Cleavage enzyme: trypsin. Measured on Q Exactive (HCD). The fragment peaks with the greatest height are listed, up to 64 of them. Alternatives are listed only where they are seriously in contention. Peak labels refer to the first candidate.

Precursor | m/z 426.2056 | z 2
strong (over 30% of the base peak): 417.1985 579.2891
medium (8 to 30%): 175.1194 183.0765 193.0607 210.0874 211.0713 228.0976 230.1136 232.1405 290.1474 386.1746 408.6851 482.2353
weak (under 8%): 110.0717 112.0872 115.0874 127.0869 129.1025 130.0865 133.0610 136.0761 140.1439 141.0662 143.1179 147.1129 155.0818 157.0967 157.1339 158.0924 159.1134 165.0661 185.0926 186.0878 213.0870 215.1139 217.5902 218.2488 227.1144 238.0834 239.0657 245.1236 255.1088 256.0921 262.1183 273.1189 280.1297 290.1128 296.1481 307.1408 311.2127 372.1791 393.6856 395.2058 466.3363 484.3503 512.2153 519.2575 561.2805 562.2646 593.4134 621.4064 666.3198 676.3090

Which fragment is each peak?
| m/z | ion |
|---|---|
| 175.12 | y1 +R |
| 232.14 | y2 +G |
| 395.21 | y3 +Y |
| 482.24 | y4 +S |
| 579.29 | y5 +P |
| 290.15 | y5(2+) |
| 666.32 | y6 +S |
| 186.09 | b1 +(cam)-Q |
| 273.12 | b2 +S |
| 215.11 | y2-17 |
| 561.28 | y5-18 |
| 562.26 | y5-17 |
| 255.11 | b2-18 |
| 256.09 | b2-17 |
| 158.09 | a1 |
| 245.12 | a2 |
| 417.20 | parent-18(2+) |
| 157.10 | int SP-28 |
| 185.09 | int SP |
| 112.09 | R-17 immonium |
| 136.08 | Y immonium |

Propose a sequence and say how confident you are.
(cam)-QSPSYGR (strong)

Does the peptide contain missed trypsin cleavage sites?
No site was missed.